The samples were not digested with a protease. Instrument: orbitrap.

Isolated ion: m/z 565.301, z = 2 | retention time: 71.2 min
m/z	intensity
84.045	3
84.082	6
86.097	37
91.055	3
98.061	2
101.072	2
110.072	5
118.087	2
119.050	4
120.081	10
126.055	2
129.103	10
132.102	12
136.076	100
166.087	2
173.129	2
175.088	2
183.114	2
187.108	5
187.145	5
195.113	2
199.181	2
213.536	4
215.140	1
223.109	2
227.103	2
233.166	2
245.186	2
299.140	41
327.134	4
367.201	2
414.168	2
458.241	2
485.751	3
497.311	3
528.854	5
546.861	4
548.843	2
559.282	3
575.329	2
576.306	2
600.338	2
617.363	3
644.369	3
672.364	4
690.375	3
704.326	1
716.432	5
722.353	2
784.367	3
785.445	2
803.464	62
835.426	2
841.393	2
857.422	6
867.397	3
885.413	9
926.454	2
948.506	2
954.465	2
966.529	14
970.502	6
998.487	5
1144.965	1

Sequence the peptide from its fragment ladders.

Precursor (2+) at m/z 565.301: neutral mass 1128.587 Da.

y ladder as read from the C-terminus, with water plus a proton (19.018) as the base:
y1 132.102: +113.084 = L/I
y2 245.186: +113.084 = L/I
y? 617.363: +372.177 = perhaps W + W
y? 716.432: +99.069 = V
y? 803.464: +87.032 = S
y? 966.529: +163.065 = Y
From: last y ion; to: whole peptide (MH+); difference: 163.07 = Y

The b ladder begins at 1.007 (a proton) and is read from the N-terminus:
b2 327.134: +326.127 = perhaps Y + Y
b3 414.168: +87.034 = S
b? 784.367: +370.199 = a stretch of undetermined residues
b? 885.413: +101.046 = T
From the end of the b ladder to the whole peptide (MH+, less water): 226.17 = perhaps L/I + L/I

Given the precursor mass, the b ion at 784.367 and the y ion at 617.363 break bonds that are 271.13 apart: maybe D + R; order not shown

Putting the steps together: YYSV{271.13}TLL. This is not a full sequence. Mass does not tell L from I, so L stands for either.

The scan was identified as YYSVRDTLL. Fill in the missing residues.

The gap of 271.13 is RD, calculated 271.128.
Peptide mass: 1128.582 Da (calculated).

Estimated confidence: firm
Labelled peaks:
Imm-L/I	86.097
y1	132.102
Imm-Y	136.076
SV internal	187.108
TL-CO internal	187.145
TL internal	215.140
y2	245.186
a2	299.140
b2	327.134
b3	414.168
SVRD internal	458.241
y5-NH3	600.338
y5	617.363
y6	716.432
b6	784.367
y7	803.464
a7	857.422
b7-H2O	867.397
b7	885.413
y8	966.529